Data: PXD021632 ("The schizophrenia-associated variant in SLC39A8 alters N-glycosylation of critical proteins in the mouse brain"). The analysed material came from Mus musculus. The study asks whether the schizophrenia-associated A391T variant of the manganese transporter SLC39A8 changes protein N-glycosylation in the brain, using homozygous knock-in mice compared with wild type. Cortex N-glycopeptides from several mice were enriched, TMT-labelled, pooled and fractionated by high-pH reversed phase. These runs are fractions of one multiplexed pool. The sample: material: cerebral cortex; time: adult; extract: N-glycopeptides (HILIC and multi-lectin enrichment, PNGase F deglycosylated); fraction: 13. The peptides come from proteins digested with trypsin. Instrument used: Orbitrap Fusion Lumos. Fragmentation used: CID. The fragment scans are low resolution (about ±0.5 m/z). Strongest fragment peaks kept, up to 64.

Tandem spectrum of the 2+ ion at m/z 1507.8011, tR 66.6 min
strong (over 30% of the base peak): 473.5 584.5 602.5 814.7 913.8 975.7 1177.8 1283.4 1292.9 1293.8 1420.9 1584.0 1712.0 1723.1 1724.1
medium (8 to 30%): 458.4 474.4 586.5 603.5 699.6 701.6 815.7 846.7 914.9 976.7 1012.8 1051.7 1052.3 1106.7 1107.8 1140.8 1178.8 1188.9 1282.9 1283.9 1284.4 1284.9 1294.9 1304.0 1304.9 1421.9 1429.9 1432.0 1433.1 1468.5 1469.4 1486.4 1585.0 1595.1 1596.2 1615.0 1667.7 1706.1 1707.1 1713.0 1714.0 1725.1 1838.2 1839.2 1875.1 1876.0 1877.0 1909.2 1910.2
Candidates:
#1 [TMT6plex]-LDQLFEMADQYQYQVVLVEPK[TMT6plex], probability 0.99
Mods: a TMT 6/10/11-plex tag on the N-terminus and a TMT 6/10/11-plex tag on K21 | Chemical formula: C133[13C]8H218N28[15N]2O40S | Intensity explained: 81% | Bond coverage: 18 of 20 | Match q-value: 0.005 | From protein: 2',3'-cyclic-nucleotide 3'-phosphodiesterase (Cnp, P16330) | Position in protein: 130-150 | Neutral mass: 3013.588 Da
Identified fragments: 458.4 -> b2+; 473.5 -> y2+; 474.4 -> y2+ isotope; 584.5 -> y3-H2O+; 586.5 -> b3+; 602.5 -> y3+; 603.5 -> y3+ isotope; 699.6 -> b4+; 701.6 -> y4+; 814.7 -> y5+; 815.7 -> y5+ isotope; 846.7 -> b5+; 913.8 -> y6+; 914.9 -> y6+ isotope; 975.7 -> b6+; 976.7 -> b6+ isotope; 1012.8 -> y7+; 1106.7 -> b7+; 1107.8 -> b7+ isotope; 1140.8 -> y8+; 1177.8 -> b8+; 1178.8 -> b8+ isotope; 1292.9 -> b9+; 1293.8 -> b9+ isotope; 1304.0 -> y9+; 1304.9 -> y9+ isotope; 1420.9 -> b10+; 1421.9 -> b10+ isotope; 1432.0 -> y10+; 1433.1 -> y10+ isotope; 1584.0 -> b11+; 1585.0 -> b11+ isotope; 1595.1 -> y11+; 1596.2 -> y11+ isotope; 1706.1 -> y12-NH3+; 1707.1 -> y12-NH3+ isotope; 1712.0 -> b12+; 1713.0 -> b12+ isotope; 1723.1 -> y12+; 1724.1 -> y12+ isotope; 1838.2 -> y13+; 1839.2 -> y13+ isotope; 1875.1 -> b13+; 1876.0 -> b13+ isotope; 1909.2 -> y14+; 1910.2 -> y14+ isotope